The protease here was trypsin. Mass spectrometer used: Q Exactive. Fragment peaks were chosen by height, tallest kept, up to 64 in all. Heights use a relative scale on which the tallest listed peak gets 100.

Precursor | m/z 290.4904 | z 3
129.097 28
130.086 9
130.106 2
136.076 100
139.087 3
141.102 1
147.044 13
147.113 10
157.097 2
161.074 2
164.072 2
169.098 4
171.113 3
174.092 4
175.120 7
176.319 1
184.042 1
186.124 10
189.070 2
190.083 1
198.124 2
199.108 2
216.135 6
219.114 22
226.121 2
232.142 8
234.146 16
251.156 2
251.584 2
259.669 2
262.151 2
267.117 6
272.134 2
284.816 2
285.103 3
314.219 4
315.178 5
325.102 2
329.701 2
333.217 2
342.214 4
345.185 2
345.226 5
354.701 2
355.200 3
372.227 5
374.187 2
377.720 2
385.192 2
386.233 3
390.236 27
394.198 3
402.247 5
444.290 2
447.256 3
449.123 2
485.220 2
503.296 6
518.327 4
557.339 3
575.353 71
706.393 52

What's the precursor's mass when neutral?
By the relation M = (m/z − 1.00728) × 3, M is 868.449 Da.

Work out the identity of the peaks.
mz,ion
147.113,y1
234.146,y2
333.217,y3
390.236,y4
518.327,y5
259.669,y5^2
575.353,y6
706.393,y7
130.086,y1-17
216.135,y2-18
372.227,y4-18
251.156,y5-17^2
557.339,y6-18
345.185,y7-17^2
267.117,a2
284.816,prec-17^3
157.097,internal-GV
161.074,internal-MG-28
186.124,internal-GK
189.070,internal-MG
342.214,internal-GKGV
374.187,internal-MGKG
136.076,Imm-Y

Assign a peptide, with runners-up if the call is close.
YMGKGVSK (near certain)

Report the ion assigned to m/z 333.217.
Peak m/z 333.217 -> y3: the last 3 residues (VSK), charge 1+.

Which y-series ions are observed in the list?
y1, y2, y3, y4, y5, y6 and y7.

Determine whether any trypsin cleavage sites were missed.
1; cleavage was missed after K4.

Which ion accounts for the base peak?
The signal at m/z 136.076 corresponds to Imm-Y, namely the immonium ion of tyrosine.